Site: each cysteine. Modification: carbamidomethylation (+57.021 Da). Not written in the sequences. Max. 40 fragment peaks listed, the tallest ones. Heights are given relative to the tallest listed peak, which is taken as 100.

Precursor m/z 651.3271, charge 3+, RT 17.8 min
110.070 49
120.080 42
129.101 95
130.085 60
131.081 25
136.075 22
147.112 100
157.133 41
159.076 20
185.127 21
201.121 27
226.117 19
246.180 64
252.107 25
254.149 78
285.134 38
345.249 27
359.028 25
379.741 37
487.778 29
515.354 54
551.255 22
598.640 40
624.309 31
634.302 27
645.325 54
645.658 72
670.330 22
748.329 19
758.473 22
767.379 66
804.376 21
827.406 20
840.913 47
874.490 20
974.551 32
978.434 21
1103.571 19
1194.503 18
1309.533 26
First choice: GTLFH(ox)NYETDDKGIVVK
Probability: 50%
Lower-ranked matches: none in contention
Measured neutral mass: 1950.959 Da
What each peak is:
ion	m/z
y1	147.112
y2	246.180
y3	345.249
y5	515.354
y7	758.473
y7^2	379.741
y9	974.551
y9^2	487.778
y13^2	767.379
y14^2	840.913
y15^3	598.640
b2	159.076
b8	978.434
b10	1194.503
b11	1309.533
b14^2	804.376
y1-18	129.101
y1-17	130.085
b3-18	254.149
a2	131.081
prec-18^3	645.325
prec-17^3	645.658
imm. H	110.070
imm. F	120.080
imm. Y	136.075

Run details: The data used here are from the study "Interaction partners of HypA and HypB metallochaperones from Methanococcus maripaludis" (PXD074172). Organism(s): Methanococcus maripaludis. Recorded for this sample: material: Strep-Tactin affinity-purified protein complexes. Digestion enzyme: trypsin. Measured on Orbitrap Fusion Lumos.